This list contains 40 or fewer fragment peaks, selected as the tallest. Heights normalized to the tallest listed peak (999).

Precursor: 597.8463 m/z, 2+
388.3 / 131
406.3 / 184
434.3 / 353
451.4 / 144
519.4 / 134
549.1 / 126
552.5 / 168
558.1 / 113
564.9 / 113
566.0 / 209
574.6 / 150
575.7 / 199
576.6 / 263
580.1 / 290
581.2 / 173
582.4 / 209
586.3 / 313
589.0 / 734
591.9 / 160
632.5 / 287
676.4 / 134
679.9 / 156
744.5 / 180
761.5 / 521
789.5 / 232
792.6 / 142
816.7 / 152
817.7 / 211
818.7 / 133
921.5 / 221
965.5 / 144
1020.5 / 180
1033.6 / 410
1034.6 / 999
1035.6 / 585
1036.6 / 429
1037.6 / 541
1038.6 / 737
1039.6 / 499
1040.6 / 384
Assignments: 434.3 y3 | 676.4 y5 | 789.5 y6 | 406.3 b1 | 519.4 b2 | 632.5 b3 | 761.5 b4 | 921.5 b5 | 1020.5 b6 | 589.0 parent-H2O^2+
Plausible peptides:
1. (tmtpro)-TLLEC(cam)VR: 98%
Chemical formula: C45[13C]7H92N12[15N]2O15S
Mass error: +1.5 ppm
Explained intensity: 26%
Cleavages seen: 6 of 6
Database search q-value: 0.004
Protein: Vacuolar protein sorting-associated protein 51 homolog (Vps51, A6HZC7)
Location: 710-716

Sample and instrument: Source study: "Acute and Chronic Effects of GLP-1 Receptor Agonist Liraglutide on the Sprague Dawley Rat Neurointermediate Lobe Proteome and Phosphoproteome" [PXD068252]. Taxonomy: Rattus norvegicus. Sample conditions: material: neurointermediate lobe of pituitary; strain: Sprague Dawley; fraction: 12. Proteolysis: trypsin. MS/MS on Orbitrap Fusion Lumos, fragmentation by CID. The fragment scans are low resolution (about ±0.5 m/z).